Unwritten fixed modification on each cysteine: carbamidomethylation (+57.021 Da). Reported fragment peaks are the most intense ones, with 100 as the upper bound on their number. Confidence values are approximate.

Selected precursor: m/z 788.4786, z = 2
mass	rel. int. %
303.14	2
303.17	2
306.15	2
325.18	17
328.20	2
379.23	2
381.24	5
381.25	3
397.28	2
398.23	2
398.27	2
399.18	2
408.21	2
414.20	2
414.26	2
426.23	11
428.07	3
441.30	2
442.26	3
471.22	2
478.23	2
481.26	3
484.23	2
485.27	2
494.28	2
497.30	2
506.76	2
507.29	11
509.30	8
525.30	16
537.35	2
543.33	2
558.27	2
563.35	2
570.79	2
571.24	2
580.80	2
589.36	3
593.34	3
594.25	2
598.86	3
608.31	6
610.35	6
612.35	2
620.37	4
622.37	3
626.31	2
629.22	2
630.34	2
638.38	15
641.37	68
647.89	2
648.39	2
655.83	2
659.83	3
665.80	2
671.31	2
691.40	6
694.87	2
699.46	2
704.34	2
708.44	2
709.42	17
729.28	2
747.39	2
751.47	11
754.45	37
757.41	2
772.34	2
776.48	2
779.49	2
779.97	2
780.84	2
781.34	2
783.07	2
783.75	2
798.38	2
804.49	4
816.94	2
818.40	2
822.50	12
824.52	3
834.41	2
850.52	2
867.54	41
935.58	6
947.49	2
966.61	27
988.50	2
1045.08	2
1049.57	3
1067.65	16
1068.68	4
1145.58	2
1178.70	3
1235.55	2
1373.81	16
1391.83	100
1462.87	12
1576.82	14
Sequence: IAPVQTVIIPIQQR
Confidence: 99%
Could also be: none
Mods: none
Chemical formula: C72H126N20O19
Monoisotopic mass: 1574.9508 Da
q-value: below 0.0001
Measured neutral mass: 1574.943 Da
Order not fixed by the main ion series: P10-Q12, Q13-R14
Labelled peaks:
  303.17 y2
  381.25 b4
  426.23 internal-PVQT
  509.30 b5
  525.30 internal-PVQTV
  589.36 y10-H2O++
  610.35 b6
  638.38 internal-PVQTVI
  641.37 y5
  647.89 y11++
  648.39 y11++ 13C
  691.40 b7-H2O
  709.42 b7
  754.45 y6
  779.97 prec-NH3++
  804.49 b8-H2O
  822.50 b8
  867.54 y7
  935.58 b9
  966.61 y8
  1067.65 y9
  1373.81 y12-H2O
  1391.83 y12
  1462.87 y13

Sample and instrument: The protease here was trypsin.